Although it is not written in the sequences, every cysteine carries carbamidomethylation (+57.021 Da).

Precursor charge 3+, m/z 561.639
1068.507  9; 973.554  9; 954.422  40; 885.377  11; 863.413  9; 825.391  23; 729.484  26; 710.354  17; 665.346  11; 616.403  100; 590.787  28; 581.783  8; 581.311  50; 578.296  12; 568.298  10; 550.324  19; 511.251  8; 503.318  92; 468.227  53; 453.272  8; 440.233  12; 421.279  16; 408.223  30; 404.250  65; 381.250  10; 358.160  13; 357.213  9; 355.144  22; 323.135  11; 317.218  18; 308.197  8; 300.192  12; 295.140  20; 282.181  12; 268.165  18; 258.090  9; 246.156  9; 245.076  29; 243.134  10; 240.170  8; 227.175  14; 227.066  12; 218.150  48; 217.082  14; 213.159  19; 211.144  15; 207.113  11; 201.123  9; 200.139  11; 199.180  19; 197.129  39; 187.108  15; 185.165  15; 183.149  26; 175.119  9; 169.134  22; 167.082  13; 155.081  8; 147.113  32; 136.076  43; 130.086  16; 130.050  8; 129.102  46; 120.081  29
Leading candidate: CPPLLEDELLVSVAK
Reliability: very high
Not ruled out: none
PTMs: only the fixed ones
Calculated mass: 1681.8961 Da
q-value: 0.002
Measured neutral mass: 1681.895 Da
Residues whose order the peaks leave open: C1-P2, D7-E8
Assignments: 147.11 = y1, 218.15 = y2, 317.22 = y3, 404.25 = y4, 503.32 = y5, 616.40 = y6, 729.48 = y7, 973.55 = y9, 258.09 = b2, 355.14 = b3, 468.23 = b4, 581.31 = b5, 710.35 = b6, 954.42 = b8, 129.10 = y1-H2O, 130.09 = y1-NH3, 200.14 = y2-H2O, 201.12 = y2-NH3, 300.19 = y3-NH3, 440.23 = a4, 183.15 = internal PL-CO, 185.17 = internal LV-CO, 187.11 = internal VS, 199.18 = internal LL-CO, 211.14 = internal PL, 213.16 = internal LV, 217.08 = internal ED-CO, 227.07 = internal ED-H2O, 227.18 = internal LL, 243.13 = internal LE, 245.08 = internal ED, 308.20 = internal PPL, 357.21 = internal VSVA, 358.16 = internal LED, 421.28 = internal PPLL, 453.27 = internal PLLE, 550.32 = internal PPLLE, 568.30 = internal PLLED, 665.35 = internal PPLLED

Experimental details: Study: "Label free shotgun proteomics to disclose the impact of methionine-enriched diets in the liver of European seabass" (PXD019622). Sampled organism(s): Dicentrarchus labrax. Recorded for this sample: material: liver; time: 85 days of feeding. Proteolysis was carried out with trypsin. The measurements were made on Q Exactive.